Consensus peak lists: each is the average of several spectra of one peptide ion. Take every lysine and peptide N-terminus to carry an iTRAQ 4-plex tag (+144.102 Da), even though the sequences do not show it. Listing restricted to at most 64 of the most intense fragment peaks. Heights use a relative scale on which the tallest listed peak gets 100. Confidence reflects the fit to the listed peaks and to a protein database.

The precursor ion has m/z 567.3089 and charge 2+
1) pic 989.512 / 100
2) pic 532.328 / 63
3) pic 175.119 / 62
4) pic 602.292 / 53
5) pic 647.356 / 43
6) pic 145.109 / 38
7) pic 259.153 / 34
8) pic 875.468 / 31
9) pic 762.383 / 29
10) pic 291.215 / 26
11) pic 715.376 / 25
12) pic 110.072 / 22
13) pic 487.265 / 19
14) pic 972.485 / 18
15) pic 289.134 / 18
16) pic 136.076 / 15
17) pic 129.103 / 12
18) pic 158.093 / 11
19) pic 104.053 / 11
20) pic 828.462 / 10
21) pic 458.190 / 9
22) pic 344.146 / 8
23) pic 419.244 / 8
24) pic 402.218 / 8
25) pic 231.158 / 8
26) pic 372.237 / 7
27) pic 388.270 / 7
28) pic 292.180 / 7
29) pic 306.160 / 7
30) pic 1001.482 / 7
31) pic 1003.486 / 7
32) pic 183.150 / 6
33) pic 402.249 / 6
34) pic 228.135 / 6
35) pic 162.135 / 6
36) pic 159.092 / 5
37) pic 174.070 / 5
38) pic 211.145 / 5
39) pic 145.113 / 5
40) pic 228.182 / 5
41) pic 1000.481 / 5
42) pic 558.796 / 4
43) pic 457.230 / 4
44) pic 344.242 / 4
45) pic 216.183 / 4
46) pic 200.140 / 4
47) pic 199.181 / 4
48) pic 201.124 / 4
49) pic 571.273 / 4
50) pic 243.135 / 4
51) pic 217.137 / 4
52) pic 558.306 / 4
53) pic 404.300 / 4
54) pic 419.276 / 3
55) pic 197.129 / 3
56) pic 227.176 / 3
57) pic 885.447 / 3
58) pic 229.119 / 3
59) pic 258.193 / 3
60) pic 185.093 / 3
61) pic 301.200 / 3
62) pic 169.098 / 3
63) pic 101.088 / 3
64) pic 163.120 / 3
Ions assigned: 532.328 y4+, 175.119 y1+, 602.292 b4+, 647.356 y5+, 145.109 cleaved tag, 259.153 b1+, 875.468 y7+, 762.383 y6+, 715.376 b5+, 487.265 b3+, 289.134 y2-NH3+, 158.093 y1-NH3+, 104.053 imm(M), 828.462 b6+, 344.146 internal IDD, 419.244 y3+, 402.218 y3-NH3+, 231.158 a1+, 372.237 b2+, 306.160 y2+, 558.796 p-NH3++, 457.230 internal IDDI, 344.242 a2+, 199.181 internal IL-CO, 201.124 internal ID-CO, 558.306 p-H2O++, 227.176 internal IL, 229.119 internal ID
Potential peptides:
- NIDDILMR	99%
Mods: only the fixed ones
Molecular formula: C45[13C]3H84N13[15N]O15S
Calculated mass: 1132.6032 Da
Share of listed intensity explained: 61%
Bonds covered: 7 of 7

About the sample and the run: The sample material stems from Plasmodium falciparum. Dissociation method: HCD.